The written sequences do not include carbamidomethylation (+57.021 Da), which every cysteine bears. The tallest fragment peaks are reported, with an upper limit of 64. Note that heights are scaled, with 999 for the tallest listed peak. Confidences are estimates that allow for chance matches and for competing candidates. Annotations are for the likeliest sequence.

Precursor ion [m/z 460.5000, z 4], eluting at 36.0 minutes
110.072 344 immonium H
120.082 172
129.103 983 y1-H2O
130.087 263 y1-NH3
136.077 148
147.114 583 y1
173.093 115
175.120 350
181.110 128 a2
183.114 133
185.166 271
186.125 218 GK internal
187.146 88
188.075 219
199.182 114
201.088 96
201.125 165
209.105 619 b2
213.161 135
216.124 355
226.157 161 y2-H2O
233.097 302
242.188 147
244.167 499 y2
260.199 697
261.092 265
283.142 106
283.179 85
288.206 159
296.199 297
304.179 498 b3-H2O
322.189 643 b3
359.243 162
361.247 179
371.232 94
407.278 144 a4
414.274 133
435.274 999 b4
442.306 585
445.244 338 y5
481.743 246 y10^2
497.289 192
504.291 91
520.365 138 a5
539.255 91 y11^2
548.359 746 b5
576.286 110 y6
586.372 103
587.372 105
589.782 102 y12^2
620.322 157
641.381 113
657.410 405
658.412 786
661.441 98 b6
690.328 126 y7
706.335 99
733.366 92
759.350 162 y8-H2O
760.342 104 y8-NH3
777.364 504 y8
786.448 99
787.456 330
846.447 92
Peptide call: HAIILLTDGKSNMGGSPK
Conf.: 90%
Alternative assignments: none
Modified residues: none | Elemental formula: C79H135N23O25S | Calculated monoisotopic mass: 1837.9720 Da | Explained intensity: 52% | Bond coverage: 13 of 17 | Protein match: Complement C2 (C2, P06681) | Precursor neutral mass: 1837.971 Da

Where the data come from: Species sampled: Homo sapiens. The enzyme used for digestion was trypsin. The experiment used HCD for fragmentation.